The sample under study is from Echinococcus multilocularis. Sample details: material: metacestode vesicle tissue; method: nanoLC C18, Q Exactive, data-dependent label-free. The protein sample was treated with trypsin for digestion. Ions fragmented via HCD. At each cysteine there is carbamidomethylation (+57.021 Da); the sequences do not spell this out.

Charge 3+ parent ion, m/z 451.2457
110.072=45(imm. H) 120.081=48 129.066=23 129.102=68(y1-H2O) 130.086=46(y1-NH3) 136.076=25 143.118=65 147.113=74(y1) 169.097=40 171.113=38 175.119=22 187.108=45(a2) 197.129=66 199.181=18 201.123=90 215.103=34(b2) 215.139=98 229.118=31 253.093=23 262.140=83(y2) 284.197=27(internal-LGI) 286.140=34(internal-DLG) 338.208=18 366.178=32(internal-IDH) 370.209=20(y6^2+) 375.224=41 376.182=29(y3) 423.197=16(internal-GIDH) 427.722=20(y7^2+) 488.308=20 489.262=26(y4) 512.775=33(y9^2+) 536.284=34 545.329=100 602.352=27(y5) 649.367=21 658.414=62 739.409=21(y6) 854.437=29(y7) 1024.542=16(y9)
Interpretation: VDLGIDHLINDK 99%
Mods: none
Formula: C59H98N16O20
Monoisotopic mass: 1350.7143 Da
Mass error: +0.7 ppm
Backbone bonds with an ion: 9 of 11
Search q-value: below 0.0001
Protein: Anoctamin (EmuJ_000175600, A0A087W085)
Location: 301-312
Taxon: Echinococcus multilocularis
Observed mass: 1350.715 Da
Residues the ladder does not order: V1-D2, G4-I5
Likely interfering peptide: EILGLLDK, 2+, precursor 450.77. Ions: 375.224 (y3) | 488.308 (y4) | 545.329 (y5) | 658.414 (y6)